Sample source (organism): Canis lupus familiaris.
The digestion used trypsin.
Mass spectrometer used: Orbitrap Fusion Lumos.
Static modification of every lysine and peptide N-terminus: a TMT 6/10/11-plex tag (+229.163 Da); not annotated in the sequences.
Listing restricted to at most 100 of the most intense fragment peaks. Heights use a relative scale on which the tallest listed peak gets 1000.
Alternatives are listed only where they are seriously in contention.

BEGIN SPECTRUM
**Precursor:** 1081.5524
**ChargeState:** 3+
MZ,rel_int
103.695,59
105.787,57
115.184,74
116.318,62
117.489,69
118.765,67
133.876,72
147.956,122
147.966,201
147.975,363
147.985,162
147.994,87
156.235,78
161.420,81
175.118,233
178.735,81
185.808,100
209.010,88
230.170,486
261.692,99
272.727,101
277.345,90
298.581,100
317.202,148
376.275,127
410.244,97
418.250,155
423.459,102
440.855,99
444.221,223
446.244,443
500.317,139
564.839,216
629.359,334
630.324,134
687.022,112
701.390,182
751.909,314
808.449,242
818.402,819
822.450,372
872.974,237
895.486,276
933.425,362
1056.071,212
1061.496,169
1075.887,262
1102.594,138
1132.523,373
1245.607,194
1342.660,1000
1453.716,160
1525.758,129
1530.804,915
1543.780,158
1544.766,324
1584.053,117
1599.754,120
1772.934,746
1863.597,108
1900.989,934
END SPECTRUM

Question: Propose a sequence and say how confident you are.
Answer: SEPVKEEGSELEQPLAQDTSSVGPDR
Confidence: 0.99
Also possible: none

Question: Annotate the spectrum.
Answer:
* 1342.660 = y13
* 1900.989 = b13
* 1530.804 = b10
* 818.402 = y8
* 1772.934 = b12
* 230.170 = whole tag
* 446.244 = b2
* 1132.523 = y11
* 822.450 = b11^2+
* 933.425 = y9
* 629.359 = b7^2+
* 1075.887 = p-NH3^3+
* 175.118 = y1
* 444.221 = y4
* 564.839 = b6^2+
* 1056.071 = b15^2+
* 1245.607 = y12
* 701.390 = b9^2+
* 1061.496 = y10
* 418.250 = a2
* 317.202 = b1
* 500.317 = b5^2+
* 630.324 = y6
* 1525.758 = b25-H2O^2+
* 1599.754 = y15
* 410.244 = int. QPLA

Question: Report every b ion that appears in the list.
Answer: b1, b2, b5, b6, b7, b9, b10, b11, b12, b13 and b15.

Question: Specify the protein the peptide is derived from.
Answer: Scaffold attachment factor B (SAFB, A0A8C0PCU5), residues 376 to 401; number of other genes with the same peptide: 1.

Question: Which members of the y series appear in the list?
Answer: y1, y4, y6, y8, y9, y10, y11, y12, y13 and y15.

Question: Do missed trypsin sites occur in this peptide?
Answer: 1 missed, following K5.